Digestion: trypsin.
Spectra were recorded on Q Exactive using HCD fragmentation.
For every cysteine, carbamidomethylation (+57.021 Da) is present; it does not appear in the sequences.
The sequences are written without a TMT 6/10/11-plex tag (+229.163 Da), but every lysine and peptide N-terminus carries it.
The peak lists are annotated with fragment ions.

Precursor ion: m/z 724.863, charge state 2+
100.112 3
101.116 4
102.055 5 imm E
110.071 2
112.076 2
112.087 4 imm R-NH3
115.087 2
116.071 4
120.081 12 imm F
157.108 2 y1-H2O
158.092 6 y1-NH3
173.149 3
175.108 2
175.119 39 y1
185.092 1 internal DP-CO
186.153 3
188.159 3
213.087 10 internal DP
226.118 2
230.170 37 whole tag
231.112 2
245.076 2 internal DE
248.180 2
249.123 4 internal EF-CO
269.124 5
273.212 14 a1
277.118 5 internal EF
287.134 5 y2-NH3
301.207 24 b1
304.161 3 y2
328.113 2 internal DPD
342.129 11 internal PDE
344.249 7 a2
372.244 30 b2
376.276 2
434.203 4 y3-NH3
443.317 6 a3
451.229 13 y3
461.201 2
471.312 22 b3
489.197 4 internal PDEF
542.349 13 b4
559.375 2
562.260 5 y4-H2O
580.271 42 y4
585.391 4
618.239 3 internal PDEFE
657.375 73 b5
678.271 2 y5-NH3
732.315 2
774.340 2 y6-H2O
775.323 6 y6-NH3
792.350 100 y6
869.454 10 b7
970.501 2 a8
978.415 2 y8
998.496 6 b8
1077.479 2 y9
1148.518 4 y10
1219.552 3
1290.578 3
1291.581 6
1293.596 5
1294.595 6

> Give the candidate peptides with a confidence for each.
AAVADPDEFER
Confidence in the match: 99%

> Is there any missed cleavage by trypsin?
Zero missed sites.